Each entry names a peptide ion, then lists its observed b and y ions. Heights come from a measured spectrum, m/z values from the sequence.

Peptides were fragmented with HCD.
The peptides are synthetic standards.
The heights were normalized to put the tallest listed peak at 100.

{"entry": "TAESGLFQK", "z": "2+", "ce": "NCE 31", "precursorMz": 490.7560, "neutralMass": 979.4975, "peakList": [[147.1128, 16, "y1"], [173.0921, 99, "b2"], [268.1656, 1, "y4^2+"], [275.1714, 18, "y2"], [302.1347, 10, "b3"], [422.2398, 30, "y3"], [535.3239, 4, "y4"], [559.2722, 2, "b6"], [592.3453, 24, "y5"], [679.3774, 65, "y6"], [808.4199, 100, "y7"], [879.4570, 21, "y8"]]}

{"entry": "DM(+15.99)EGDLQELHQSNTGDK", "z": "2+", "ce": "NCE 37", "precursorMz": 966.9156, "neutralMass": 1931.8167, "peakList": [[147.1128, 37, "y1"], [262.1397, 25, "y2"], [263.0696, 98, "b2"], [319.1612, 50, "y3"], [392.1122, 26, "b3"], [420.2089, 50, "y4"], [443.7043, 4, "y8^2+"], [449.1337, 18, "b4"], [500.2463, 4, "y9^2+"], [534.2518, 31, "y5"], [564.1606, 38, "b5"], [621.2839, 94, "y6"], [677.2447, 9, "b6"], [685.3389, 6, "y12^2+"], [749.3424, 64, "y7"], [771.3632, 8, "y14^2+"], [805.3033, 5, "b7"], [835.8845, 4, "y15^2+"], [886.4013, 100, "y8"], [934.3458, 4, "b8"], [999.4854, 44, "y9"], [1128.5280, 44, "y10"], [1256.5865, 15, "y11"], [1369.6707, 17, "y12"], [1541.7190, 10, "y14"], [1670.7616, 4, "y15"]]}

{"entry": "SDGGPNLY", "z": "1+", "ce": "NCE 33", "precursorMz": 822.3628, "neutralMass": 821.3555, "peakList": [[260.0877, 7, "b3"], [295.1652, 16, "y2"], [317.1092, 29, "b4"], [414.1619, 22, "b5"], [506.2609, 95, "y4"], [528.2049, 69, "b6"], [563.2824, 11, "y5"], [641.2889, 100, "b7"]]}

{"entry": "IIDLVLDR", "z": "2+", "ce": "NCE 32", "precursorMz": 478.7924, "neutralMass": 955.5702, "peakList": [[175.1190, 23, "y1"], [227.1754, 9, "b2"], [290.1459, 2, "y2"], [342.2024, 12, "b3"], [403.2299, 12, "y3"], [455.2864, 1, "b4"], [502.2984, 19, "y4"], [615.3824, 27, "y5"], [730.4094, 100, "y6"], [843.4935, 21, "y7"]]}

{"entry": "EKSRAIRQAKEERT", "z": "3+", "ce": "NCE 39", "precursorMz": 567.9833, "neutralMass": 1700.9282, "peakList": [[120.0655, 75, "y1"], [276.1666, 40, "y2"], [405.2092, 100, "y3"], [421.2538, 50, "b7^2+"], [509.2754, 20, "y8^2+"], [584.8491, 35, "b10^2+"], [601.3360, 40, "y10^2+"], [649.3704, 85, "b11^2+"], [662.3468, 70, "y5"], [713.8917, 55, "b12^2+"], [722.9026, 40, "y12^2+"], [733.3839, 35, "y6"], [861.4424, 30, "y7"]]}

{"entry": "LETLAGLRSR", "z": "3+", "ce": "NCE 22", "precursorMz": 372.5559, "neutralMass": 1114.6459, "peakList": [[243.1339, 11, "b2"], [330.2010, 4, "y6^2+"], [386.7430, 6, "y7^2+"], [437.2669, 100, "y8^2+"], [501.7882, 41, "y9^2+"]]}

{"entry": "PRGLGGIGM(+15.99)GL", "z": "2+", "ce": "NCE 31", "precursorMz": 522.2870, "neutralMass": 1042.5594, "peakList": [[132.1019, 20, "y1"], [189.1234, 30, "y2"], [254.1611, 6, "b2"], [336.1588, 14, "y3"], [354.7112, 13, "b8^2+"], [393.1802, 9, "y4"], [424.2667, 8, "b4"], [428.2289, 14, "b9^2+"], [456.7396, 9, "b10^2+"], [481.2881, 32, "b5"], [538.3096, 26, "b6"], [651.3937, 64, "b7"], [708.4152, 100, "b8"], [855.4506, 30, "b9"], [912.4720, 19, "b10"]]}

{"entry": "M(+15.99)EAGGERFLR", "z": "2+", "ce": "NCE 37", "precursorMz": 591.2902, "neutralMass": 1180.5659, "peakList": [[175.1190, 74, "y1"], [277.0853, 10, "b2"], [288.2030, 6, "y2"], [348.1224, 6, "b3"], [360.7112, 2, "y5^2+"], [389.2219, 3, "y6^2+"], [417.7327, 5, "y7^2+"], [435.2714, 15, "y3"], [453.2512, 100, "y8^2+"], [517.7725, 25, "y9^2+"], [720.4152, 2, "y5"], [747.3090, 1, "b7"], [834.4581, 6, "y7"], [894.3774, 2, "b8"], [905.4952, 8, "y8"], [1007.4615, 3, "b9"]]}

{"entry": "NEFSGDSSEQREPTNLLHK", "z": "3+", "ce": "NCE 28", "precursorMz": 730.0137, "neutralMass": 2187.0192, "peakList": [[147.1128, 2, "y1"], [244.0928, 41, "b2"], [284.1717, 6, "y2"], [391.1612, 18, "b3"], [397.2558, 2, "y3"], [478.1932, 3, "b4"], [554.3171, 2, "y9^2+"], [618.3464, 4, "y10^2+"], [682.8677, 2, "y11^2+"], [726.3837, 4, "y12^2+"], [769.8997, 18, "y13^2+"], [822.4832, 3, "y7"], [827.4132, 9, "y14^2+"], [855.9239, 36, "y15^2+"], [899.4399, 80, "y16^2+"], [972.9741, 100, "y17^2+"], [1037.4955, 3, "y18^2+"]]}